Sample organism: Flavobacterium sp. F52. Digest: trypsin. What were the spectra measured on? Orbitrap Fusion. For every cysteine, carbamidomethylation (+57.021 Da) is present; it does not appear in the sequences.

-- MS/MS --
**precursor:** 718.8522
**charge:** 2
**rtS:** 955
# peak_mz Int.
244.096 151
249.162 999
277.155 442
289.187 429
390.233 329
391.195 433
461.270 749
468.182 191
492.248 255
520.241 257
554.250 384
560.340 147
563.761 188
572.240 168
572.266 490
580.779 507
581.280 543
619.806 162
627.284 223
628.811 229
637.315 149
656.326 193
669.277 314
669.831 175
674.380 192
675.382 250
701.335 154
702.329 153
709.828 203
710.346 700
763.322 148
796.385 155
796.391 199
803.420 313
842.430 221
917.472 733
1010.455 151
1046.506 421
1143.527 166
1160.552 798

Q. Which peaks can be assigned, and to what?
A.
m/z 289.187: y3 +AAK
m/z 390.233: y4 +T
m/z 461.270: y5 +A
m/z 560.340: y6 +V
m/z 674.380: y7 +N
m/z 803.420: y8 +E
m/z 917.472: y9 +N
m/z 1046.506: y10 +E
m/z 1160.552: y11 +N
m/z 580.779: y11++
m/z 637.315: y12++ +I
m/z 277.155: b2 +YI
m/z 391.195: b3 +N
m/z 520.241: b4 +E
m/z 763.322: b6 +NE
m/z 1143.527: y11-NH3
m/z 572.266: y11-NH3++
m/z 628.811: y12-NH3++
m/z 249.162: a2
m/z 710.346: precursor-NH3++
m/z 581.280: y11++ 13C

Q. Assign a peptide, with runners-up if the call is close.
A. YINENENVATAAK - very strong, 99%

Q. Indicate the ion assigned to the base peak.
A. The peak at m/z 249.162 is assigned to a2, which represents the first 2 residues (YI), charge 1+, minus CO.

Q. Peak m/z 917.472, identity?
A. The ion observed at m/z 917.472 is y9. It represents the last 9 residues (NENVATAAK), charge 1+.